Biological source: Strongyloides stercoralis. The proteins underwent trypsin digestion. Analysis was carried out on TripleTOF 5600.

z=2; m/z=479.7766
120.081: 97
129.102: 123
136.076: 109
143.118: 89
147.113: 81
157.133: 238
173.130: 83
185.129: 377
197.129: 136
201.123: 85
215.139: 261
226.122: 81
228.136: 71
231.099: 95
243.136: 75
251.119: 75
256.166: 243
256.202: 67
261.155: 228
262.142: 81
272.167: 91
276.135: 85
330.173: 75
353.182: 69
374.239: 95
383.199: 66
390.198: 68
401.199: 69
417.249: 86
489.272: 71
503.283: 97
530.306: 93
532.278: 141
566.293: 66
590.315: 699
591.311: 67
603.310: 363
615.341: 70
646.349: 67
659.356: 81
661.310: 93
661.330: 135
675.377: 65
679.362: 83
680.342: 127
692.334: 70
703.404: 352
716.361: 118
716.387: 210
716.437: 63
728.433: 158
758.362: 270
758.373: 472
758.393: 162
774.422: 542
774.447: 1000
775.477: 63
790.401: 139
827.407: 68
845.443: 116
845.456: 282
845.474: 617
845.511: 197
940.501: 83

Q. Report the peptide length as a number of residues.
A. Number of residues: 9.

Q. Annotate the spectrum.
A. 147.113 = y_1, 261.155 = y_2, 374.239 = y_3, 503.283 = y_4, 590.315 = y_5, 703.404 = y_6, 845.474 = y_8, 185.129 = b_2, 256.166 = b_3, 129.102 = y_1-H2O, 157.133 = a_2

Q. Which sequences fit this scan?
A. IAAISEINK
Match probability: 0.90

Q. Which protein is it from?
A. Chondroitin proteoglycan 4 domain-containing protein (A0A0K0EJW7), residues 111 to 119.

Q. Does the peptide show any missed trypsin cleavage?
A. Missed cleavages: none.

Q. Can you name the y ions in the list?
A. y1, y2, y3, y4, y5, y6 and y8.

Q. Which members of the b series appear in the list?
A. b2 and b3.